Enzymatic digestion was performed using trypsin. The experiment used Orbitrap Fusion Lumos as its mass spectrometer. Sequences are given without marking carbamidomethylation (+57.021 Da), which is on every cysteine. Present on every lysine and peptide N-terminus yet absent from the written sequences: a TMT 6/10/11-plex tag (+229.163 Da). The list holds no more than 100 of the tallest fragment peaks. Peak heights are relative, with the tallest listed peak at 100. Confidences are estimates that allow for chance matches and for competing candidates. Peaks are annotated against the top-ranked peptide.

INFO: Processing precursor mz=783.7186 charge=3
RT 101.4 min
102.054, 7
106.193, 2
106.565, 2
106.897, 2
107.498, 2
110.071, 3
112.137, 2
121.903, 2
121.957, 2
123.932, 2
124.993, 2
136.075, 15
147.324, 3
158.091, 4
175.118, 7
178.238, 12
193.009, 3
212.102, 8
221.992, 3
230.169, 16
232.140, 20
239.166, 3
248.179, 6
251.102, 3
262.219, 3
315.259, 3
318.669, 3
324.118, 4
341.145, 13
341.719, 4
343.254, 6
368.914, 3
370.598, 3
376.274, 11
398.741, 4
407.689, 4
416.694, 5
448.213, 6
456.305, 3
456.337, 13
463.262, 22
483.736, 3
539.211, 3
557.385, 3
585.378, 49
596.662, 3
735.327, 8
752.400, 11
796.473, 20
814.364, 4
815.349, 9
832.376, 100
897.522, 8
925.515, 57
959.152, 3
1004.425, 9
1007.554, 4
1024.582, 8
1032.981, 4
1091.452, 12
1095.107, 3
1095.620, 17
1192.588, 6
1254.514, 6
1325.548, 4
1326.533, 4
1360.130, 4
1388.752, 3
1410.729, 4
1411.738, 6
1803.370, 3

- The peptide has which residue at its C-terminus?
  Arginine, symbol R.

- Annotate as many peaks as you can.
  Imm-E 102.054
Imm-Y 136.075
y1-NH3 158.091
y1 175.118
int(PN) 212.102
tag ion 230.169
y2 232.140
int(YS) 251.102
a1 315.259
int(EPN) 341.145
b1 343.254
y8-H2O++ 407.689
y8++ 416.694
y4 448.213
b2 456.337
a3 557.385
b3 585.378
y7 735.327
b5 796.473
y8-H2O 814.364
y8-NH3 815.349
y8 832.376
a6 897.522
b6 925.515
y10 1004.425
b7-NH3 1007.554
b7 1024.582
y11 1091.452
b8 1095.620
y12 1254.514
y13 1325.548

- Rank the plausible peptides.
  #1 IIEPNEVAYSGDPGTETDGR | 99%